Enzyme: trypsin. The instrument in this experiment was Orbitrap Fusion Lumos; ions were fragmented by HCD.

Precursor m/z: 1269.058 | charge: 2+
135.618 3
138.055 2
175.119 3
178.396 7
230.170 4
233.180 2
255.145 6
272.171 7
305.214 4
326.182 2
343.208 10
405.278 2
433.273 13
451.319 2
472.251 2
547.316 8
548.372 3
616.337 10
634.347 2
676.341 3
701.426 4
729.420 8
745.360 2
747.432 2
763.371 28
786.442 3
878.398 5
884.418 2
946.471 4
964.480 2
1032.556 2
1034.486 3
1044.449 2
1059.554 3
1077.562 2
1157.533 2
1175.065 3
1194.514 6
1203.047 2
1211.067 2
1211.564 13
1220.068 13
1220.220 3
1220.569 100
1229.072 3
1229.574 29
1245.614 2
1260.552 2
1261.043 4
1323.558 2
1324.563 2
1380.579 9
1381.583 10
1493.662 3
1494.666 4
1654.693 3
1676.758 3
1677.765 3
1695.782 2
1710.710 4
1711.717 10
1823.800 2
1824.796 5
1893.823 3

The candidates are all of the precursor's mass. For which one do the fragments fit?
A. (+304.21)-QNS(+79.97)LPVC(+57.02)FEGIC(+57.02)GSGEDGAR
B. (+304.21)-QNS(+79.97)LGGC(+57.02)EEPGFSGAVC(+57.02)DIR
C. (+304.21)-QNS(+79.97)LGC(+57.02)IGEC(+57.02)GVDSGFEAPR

Answer: C
Tally of matched b and y ions: 5 for A, 6 for B and 19 for C.

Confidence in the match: very high
Peak labels: y7+ = 763.371 | b1+ = 433.273 | precursor-H3PO4++ = 1220.068 | y3+ = 343.208 | y13+ iso1 = 1381.583 | b3-H3PO4+ = 616.337 | y13+ = 1380.579 | b2+ = 547.316 | b4-H3PO4+ = 729.420 | y2+ = 272.171 | y11+ = 1194.514 | y2-NH3+ = 255.145 | y8+ = 878.398 | y16+ = 1710.710 | b6-H3PO4+ = 946.471 | precursor-NH3++ iso1 = 1261.043 | whole tag = 305.214 | y14+ iso1 = 1494.666 | b7-H3PO4+ = 1059.554 | b13-H3PO4+ iso1 = 1677.765 | y10+ = 1034.486 | y1+ = 175.119 | y6+ = 676.341 | y14+ = 1493.662 | b13-H3PO4+ = 1676.758 | b5-H3PO4+ = 786.442 | b7+ = 1157.533 | b9-H3PO4+ = 1245.614 | a1+ = 405.278 | y12+ iso1 = 1324.563 | b6+ = 1044.449 | y17+ = 1823.800 | precursor-NH3++ = 1260.552 | y12+ = 1323.558 | y4+ = 472.251 | y7-H2O+ = 745.360 | y3-NH3+ = 326.182 | b5+ = 884.418